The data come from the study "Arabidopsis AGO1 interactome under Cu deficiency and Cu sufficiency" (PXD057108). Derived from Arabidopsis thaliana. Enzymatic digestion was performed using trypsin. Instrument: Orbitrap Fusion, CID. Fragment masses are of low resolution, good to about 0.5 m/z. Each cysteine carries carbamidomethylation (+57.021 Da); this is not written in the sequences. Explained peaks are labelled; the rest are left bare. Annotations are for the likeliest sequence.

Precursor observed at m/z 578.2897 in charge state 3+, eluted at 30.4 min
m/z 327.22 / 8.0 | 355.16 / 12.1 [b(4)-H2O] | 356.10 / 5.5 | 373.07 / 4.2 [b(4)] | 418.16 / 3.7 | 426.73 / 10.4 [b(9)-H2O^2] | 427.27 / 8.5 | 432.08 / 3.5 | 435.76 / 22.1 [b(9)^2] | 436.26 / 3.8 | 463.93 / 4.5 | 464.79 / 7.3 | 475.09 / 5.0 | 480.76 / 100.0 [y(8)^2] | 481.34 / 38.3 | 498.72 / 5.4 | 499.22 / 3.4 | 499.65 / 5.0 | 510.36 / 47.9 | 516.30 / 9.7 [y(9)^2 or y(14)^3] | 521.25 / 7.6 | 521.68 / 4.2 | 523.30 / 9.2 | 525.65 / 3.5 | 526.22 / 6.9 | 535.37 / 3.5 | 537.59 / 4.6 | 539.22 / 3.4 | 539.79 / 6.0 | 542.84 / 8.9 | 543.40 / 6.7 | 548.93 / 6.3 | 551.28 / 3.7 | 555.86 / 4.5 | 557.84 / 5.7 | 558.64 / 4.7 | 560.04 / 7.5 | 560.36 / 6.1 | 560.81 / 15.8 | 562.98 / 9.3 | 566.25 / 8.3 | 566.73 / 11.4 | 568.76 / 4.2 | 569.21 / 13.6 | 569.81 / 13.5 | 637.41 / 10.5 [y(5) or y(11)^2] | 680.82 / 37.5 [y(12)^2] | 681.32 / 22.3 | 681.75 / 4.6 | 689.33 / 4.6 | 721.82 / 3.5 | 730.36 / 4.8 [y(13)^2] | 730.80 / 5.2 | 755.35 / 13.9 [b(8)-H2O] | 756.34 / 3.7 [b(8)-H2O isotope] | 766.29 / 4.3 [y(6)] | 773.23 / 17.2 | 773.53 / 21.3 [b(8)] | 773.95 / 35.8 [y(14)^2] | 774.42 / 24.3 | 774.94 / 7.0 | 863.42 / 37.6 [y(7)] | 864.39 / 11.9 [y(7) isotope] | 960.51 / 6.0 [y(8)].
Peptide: ADSVSKNAPPEFQNTK
Reliability: 99%
Modifications: none; Elemental formula: C74H117N21O27; Precursor mass error: +2.6 ppm; Cleavages seen: 6 of 15; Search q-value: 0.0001; Organism: Arabidopsis thaliana; Residues the ladder does not order: A1-D2, S5-A8, E11-K16